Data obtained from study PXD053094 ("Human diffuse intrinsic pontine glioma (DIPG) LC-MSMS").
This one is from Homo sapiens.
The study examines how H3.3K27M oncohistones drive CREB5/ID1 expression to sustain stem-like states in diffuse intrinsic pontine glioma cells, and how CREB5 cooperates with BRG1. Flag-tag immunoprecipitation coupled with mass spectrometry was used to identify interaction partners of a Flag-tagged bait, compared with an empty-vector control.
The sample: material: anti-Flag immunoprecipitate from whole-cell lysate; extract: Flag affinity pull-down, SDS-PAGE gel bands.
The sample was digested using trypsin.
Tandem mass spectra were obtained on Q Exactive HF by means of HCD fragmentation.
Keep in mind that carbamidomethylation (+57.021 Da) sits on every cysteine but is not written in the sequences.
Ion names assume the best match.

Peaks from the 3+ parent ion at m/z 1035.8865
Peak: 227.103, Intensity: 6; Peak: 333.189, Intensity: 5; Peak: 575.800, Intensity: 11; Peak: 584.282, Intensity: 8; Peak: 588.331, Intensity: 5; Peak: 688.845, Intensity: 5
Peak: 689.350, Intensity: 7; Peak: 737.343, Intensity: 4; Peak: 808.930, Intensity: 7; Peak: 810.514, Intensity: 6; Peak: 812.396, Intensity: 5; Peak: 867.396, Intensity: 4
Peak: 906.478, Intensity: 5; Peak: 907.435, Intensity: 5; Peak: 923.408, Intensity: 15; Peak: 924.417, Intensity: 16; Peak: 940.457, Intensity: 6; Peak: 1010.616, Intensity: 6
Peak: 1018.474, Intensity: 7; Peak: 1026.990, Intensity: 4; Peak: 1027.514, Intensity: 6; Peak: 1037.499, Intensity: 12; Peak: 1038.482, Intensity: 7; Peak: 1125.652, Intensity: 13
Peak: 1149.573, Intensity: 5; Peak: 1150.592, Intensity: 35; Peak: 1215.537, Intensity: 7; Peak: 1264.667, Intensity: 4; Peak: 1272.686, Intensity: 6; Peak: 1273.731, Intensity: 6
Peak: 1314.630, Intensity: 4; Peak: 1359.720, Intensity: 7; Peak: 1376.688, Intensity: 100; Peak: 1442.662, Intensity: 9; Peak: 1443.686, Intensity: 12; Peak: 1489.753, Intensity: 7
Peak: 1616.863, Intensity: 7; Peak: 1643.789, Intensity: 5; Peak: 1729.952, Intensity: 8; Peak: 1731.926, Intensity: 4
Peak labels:
584.282,y4
812.396,y6
940.457,y7
1150.592,y9
575.800,y9(2+)
1376.688,y11
688.845,y11(2+)
1489.753,y12
810.514,b7
1010.616,b9
1125.652,b10
1616.863,b14
808.930,b14(2+)
1729.952,b15
227.103,PE internal
689.350,y11(2+) 13C
Match: KILNILDSIDFSQEIPEPLQLDFFDR
Match confidence: good
Mods: none | Formula: C143H221N33O44 | Error: +9.9 ppm | Bond coverage: 9 of 25 | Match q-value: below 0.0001 | Source protein: Nuclear pore complex protein Nup205 (NUP205, Q92621) | Position in protein: 1181-1206 | Taxon: Homo sapiens